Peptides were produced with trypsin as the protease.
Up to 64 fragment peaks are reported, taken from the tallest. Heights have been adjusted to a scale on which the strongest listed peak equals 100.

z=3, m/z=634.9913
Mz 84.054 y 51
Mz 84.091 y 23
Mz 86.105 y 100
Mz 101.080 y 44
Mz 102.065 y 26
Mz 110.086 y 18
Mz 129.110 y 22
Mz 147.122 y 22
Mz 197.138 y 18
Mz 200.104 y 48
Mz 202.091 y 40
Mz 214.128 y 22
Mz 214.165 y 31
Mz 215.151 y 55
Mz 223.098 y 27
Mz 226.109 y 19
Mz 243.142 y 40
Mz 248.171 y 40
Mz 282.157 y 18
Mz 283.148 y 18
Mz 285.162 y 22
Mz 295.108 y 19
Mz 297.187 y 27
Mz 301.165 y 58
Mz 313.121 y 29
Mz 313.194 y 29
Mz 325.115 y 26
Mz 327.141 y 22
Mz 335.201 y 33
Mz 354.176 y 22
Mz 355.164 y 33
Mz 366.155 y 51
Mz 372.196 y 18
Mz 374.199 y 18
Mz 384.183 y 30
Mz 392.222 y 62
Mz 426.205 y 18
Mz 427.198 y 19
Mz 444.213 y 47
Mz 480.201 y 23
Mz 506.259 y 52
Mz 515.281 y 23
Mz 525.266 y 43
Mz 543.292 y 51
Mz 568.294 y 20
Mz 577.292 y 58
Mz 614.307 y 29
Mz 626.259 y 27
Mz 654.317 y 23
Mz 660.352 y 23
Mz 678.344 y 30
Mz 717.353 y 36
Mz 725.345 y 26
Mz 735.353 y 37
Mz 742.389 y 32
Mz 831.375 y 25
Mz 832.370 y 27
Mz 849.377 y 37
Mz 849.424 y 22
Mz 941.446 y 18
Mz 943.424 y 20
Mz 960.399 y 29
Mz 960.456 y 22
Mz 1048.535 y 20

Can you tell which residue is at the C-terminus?
Lysine [K].

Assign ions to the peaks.
- 248.171: y2
- 335.201: y3
- 392.222: y4
- 506.259: y5
- 577.292: y6
- 678.344: y7
- 735.353: y8
- 849.424: y9
- 1048.535: y11
- 243.142: b2
- 444.213: b4
- 543.292: b5
- 614.307: b6
- 742.389: b7
- 374.199: y4-H2O
- 660.352: y7-H2O
- 717.353: y8-H2O
- 831.375: y9-H2O
- 832.370: y9-NH3
- 960.456: y10-NH3
- 426.205: b4-H2O
- 427.198: b4-NH3
- 525.266: b5-H2O
- 725.345: b7-NH3
- 215.151: a2
- 285.162: internal-NVA
- 313.194: internal-AQI
- 372.196: internal-SNVA

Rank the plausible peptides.
- LESNVAQIAQNGTANGSTK, probability 0.99